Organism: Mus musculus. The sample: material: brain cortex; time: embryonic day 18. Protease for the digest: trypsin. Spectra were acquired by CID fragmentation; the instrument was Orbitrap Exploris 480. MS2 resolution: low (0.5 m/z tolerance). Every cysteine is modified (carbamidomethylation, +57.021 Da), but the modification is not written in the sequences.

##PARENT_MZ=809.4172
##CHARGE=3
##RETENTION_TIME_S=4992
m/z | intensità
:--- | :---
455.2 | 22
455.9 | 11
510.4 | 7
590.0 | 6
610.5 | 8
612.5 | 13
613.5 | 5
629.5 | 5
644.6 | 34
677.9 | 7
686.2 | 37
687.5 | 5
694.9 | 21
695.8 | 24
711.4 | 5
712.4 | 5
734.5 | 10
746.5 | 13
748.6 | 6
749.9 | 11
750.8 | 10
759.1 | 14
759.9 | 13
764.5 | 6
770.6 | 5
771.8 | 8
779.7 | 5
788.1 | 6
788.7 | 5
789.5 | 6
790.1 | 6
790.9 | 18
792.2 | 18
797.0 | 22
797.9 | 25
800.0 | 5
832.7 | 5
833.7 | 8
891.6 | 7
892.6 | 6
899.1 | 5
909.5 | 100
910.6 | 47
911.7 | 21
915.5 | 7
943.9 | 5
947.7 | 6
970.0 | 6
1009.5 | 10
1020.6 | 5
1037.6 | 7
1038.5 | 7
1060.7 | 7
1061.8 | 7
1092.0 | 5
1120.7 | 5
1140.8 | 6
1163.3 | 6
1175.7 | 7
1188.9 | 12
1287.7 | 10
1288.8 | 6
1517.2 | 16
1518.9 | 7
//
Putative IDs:
* LLDFGSLSNLQVTQPTVGM(ox)NFK via the M+1 peak: 0.90
Backbone bonds with an ion: 10 of 21
Protein match: Small ribosomal subunit protein eS17 (Rps17, P63276)
Protein positions: 108-129
Taxon: Mus musculus
Precursor neutral mass: 2425.230 Da (M+1 peak)
Order not shown by the fragments: L1-L7, P15-V17, G18-M19, N20-K22
Fragment matches:
ion	m/z
y5	612.5
y5 13C	613.5
b12^2	644.6
b13-H2O^2	686.2
b13^2	694.9
b7	746.5
b14-H2O^2	749.9
b14^2	759.1
y14^2	797.0
b8	833.7
y8-H2O	891.6
y8	909.5
y8 13C	910.6
b9	947.7
b19^2	1009.5
y9-NH3	1020.6
y9	1037.6
b10	1060.7
y10-H2O	1120.7
b11	1188.9
b12	1287.7
b12 13C	1288.8
b14	1517.2